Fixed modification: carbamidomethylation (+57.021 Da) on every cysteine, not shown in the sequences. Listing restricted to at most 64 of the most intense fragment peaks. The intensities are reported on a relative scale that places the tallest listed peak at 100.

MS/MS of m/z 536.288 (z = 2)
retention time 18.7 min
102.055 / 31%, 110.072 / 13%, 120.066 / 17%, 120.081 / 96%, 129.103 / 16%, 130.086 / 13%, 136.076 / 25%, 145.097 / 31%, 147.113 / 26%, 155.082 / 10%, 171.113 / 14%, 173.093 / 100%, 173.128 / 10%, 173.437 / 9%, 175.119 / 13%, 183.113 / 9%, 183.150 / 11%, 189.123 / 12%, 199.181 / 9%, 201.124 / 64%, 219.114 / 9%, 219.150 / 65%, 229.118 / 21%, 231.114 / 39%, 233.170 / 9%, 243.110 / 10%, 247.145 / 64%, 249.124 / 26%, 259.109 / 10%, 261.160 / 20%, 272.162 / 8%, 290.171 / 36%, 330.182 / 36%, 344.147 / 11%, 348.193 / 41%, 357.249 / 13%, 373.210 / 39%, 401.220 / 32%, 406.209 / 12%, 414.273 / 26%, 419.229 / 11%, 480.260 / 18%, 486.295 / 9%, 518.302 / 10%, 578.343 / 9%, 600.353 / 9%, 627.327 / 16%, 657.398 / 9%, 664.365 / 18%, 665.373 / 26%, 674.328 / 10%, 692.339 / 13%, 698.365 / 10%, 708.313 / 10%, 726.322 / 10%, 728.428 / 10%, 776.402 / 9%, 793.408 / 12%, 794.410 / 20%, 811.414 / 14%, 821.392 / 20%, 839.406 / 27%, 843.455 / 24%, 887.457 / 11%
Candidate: VEDIELPEK - probable
Monoisotopic mass: 1070.5496 Da; Bonds covered: 5 of 8; Order not shown by the fragments: V1-E2, I4-E5, P7-E8
Assignments:
| m/z | ion |
|---|---|
| 201.124 | a2 |
| 373.210 | y3 |
| 102.055 | Imm-E |
| 147.113 | y1 |
| 843.455 | y7 |
| 229.118 | b2 |
| 129.103 | y1-H2O |
| 130.086 | y1-NH3 |
| 344.147 | b3 |
| 728.428 | y6 |
| 486.295 | y4 |
Probably mixed in: EFESYGPIK (2+), giving y3 357.249, y4 414.273, y6 664.365, y7 793.408

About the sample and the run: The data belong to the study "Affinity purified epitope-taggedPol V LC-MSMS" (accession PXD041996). The sample was prepared from Arabidopsis thaliana. Protein digestion was performed with trypsin. The spectra come from Q Exactive, and fragmentation was by HCD.